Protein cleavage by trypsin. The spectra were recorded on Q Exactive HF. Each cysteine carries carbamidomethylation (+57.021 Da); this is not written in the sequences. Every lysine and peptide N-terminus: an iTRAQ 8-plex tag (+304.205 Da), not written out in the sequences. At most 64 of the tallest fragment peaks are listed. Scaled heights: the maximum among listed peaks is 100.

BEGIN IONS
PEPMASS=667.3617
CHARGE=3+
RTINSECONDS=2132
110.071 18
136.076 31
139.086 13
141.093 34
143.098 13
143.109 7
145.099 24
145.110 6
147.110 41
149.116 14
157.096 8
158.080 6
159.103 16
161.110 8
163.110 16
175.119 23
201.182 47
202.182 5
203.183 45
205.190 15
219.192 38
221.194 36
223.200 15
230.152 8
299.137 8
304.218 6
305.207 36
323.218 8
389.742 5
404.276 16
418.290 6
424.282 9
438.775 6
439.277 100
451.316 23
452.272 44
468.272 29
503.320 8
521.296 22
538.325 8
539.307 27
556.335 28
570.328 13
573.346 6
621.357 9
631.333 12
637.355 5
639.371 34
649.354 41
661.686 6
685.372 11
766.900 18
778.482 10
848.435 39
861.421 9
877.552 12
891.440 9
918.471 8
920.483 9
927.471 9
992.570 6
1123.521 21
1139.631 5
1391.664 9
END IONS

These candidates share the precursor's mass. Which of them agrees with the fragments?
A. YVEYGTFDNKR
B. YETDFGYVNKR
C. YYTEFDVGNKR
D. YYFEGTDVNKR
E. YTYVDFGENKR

Candidate C, YYTEFDVGNKR. Per candidate, the matched b and y ions number 4 for A, 4 for B, 15 for C, 6 for D and 4 for E.

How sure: 99%
Identified fragments: 136.076: imm. Y, 175.119: y1+, 304.218: y2++, 389.742: y4++, 439.277: y5++, 468.272: b1+, 570.328: y7++, 631.333: b2+, 661.686: parent-NH3+++, 685.372: y9++, 766.900: y10++, 778.482: y4+, 861.421: b4+, 877.552: y5+, 992.570: y6+, 1123.521: b6+, 1139.631: y7+